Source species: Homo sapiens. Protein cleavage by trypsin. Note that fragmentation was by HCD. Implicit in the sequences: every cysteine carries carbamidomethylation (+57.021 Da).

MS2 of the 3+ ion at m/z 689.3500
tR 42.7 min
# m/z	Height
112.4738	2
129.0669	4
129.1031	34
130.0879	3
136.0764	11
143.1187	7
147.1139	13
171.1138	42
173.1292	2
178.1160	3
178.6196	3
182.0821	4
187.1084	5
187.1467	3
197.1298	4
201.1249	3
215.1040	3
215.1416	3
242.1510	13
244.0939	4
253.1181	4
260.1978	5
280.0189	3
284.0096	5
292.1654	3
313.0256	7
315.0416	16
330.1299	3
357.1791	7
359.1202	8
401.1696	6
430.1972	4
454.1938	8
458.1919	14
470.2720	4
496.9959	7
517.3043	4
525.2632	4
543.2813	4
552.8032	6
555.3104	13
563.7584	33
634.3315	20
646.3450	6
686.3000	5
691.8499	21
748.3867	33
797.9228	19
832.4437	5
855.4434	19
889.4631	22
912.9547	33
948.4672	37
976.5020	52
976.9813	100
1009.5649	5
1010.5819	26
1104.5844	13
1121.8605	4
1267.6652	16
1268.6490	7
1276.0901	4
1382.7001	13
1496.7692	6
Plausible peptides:
  LGADDVIDYKSGSVEEQLK (99%)
Formula: C89H144N22O34
Source protein: NAD(P)H oxidoreductase RTN4IP1, mitochondrial (RTN4IP1, Q8WWV3)
Protein positions: 247-265
Precursor neutral mass: 2065.028 Da
Peak labels: int(GA) = 129.0669, y1-H2O = 129.1031, y1-NH3 = 130.0879, imm Y = 136.0764, a2 = 143.1187, y1 = 147.1139, b2 = 171.1138, int(SV) = 187.1084, int(DV) = 215.1040, b3 = 242.1510, int(GAD) = 244.0939, y2 = 260.1978, int(YK) = 292.1654, int(DDV) = 330.1299, b4 = 357.1791, int(GADD) = 359.1202, int(ADDV) = 401.1696, b5-H2O = 454.1938, y4 = 517.3043, y10 2+ = 552.8032, y11 2+ = 634.3315, y5 = 646.3450, y12 2+ = 691.8499, y13 2+ = 748.3867, y14 2+ = 797.9228, y7 = 832.4437, y15 2+ = 855.4434, y8 = 889.4631, y16 2+ = 912.9547, y17 2+ = 948.4672, y9 = 976.5020, y18 2+ = 976.9813, y10 = 1104.5844, y11 = 1267.6652, y12 = 1382.7001